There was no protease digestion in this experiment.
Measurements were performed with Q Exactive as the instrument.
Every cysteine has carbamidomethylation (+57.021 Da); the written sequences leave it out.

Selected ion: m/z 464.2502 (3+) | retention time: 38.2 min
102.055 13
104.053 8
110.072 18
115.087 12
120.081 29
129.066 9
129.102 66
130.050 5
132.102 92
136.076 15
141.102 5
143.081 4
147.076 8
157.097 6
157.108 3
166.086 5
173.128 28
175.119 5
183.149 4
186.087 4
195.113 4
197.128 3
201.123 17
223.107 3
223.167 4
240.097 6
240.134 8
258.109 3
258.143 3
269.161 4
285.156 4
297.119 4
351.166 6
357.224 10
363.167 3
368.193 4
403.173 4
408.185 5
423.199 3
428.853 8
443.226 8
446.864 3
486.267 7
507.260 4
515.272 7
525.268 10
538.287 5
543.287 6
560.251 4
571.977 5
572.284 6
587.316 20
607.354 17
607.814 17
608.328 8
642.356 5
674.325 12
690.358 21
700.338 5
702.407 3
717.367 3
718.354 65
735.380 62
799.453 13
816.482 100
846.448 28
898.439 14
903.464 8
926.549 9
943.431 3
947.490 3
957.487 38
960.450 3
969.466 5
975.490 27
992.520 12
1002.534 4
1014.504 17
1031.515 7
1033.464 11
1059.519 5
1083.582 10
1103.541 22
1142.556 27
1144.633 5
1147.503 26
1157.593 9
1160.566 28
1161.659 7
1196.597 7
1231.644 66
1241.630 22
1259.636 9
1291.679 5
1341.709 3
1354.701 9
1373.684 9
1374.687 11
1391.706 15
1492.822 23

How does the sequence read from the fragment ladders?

Precursor m/z 464.2502, charge 3+, neutral mass 1389.729 Da.

Stepping through the b ions from the N-terminus, beginning from a proton (1.007):
b2 201.123: +200.116 = a gap that may be L/I + S, or T + V (this step gives no order)
b3 357.224: +156.101 = R
b4 486.267: +129.043 = E
b5 587.316: +101.049 = T
b6 718.354: +131.038 = M
b7 846.448: +128.094 = K
b8 975.490: +129.042 = E
b9 1103.541: +128.051 = Q
b10 1160.566: +57.025 = G
b11 1259.636: +99.070 = V
Subtract the last b ion from the whole peptide (MH+, less water): 113.09 = L/I

From these steps alone: (200.116 Da)RETMKEQGVL. L is written for L/I.

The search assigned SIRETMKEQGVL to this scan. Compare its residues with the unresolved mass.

Gap 200.116 -> SI (200.116)
Its calculated mass is 1389.729 Da, and the precursor gives 1389.729.

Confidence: 99%
Ions assigned:
* 132.102 = y1
* 1231.644 = a11
* 718.354 = b6
* 957.487 = b8-H2O
* 173.128 = a2
* 846.448 = b7
* 1160.566 = b10
* 1142.556 = b10-H2O
* 975.490 = b8
* 1241.630 = b11-H2O
* 1103.541 = b9
* 690.358 = a6
* 587.316 = b5
* 201.123 = b2
* 102.055 = E immonium
* 357.224 = b3
* 1259.636 = b11
* 104.053 = M immonium
* 443.226 = int(KEQG)
* 486.267 = b4
* 351.166 = b6-NH3++
* 700.338 = b6-H2O
* 285.156 = b5-H2O++
* 947.490 = a8